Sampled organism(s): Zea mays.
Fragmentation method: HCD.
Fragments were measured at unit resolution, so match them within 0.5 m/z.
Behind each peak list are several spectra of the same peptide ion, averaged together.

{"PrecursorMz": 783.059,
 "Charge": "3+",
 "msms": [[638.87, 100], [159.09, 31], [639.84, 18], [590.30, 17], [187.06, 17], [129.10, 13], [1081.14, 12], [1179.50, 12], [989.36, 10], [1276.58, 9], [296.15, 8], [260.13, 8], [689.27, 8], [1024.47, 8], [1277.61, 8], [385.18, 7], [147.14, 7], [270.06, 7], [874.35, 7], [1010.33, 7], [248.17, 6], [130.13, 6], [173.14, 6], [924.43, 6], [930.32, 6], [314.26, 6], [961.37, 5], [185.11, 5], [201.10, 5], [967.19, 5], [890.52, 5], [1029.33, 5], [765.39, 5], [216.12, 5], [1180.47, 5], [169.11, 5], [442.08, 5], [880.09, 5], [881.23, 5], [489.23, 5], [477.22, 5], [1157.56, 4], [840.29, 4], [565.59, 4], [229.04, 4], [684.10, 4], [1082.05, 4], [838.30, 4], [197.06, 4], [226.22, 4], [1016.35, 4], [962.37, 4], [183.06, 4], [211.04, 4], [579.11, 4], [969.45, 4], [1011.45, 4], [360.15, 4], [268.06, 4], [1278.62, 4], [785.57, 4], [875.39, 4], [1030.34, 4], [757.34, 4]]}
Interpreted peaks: 147.14 y1 +K, 260.13 y2 +L, 489.23 y4 +ND, 590.30 y5 +T, 296.15 y5++, 689.27 y6 +V, 874.35 y8 +GQ, 989.36 y9 +D, 967.19 y18++, 1024.47 y19++ +D, 1081.14 y20++ +L, 187.06 b2 +SV, 129.10 y1-H2O, 169.11 b2-H2O, 924.43 b9-H2O, 159.09 a2, 875.39 y8 13C
Peptide: SVLDSSKPQTDSLDGQVTNDLK
Assignment confidence: 99%
Explained intensity: 33%
Stretches of unproven order: S1-V2, S5-L13, G15-Q16, N19-D20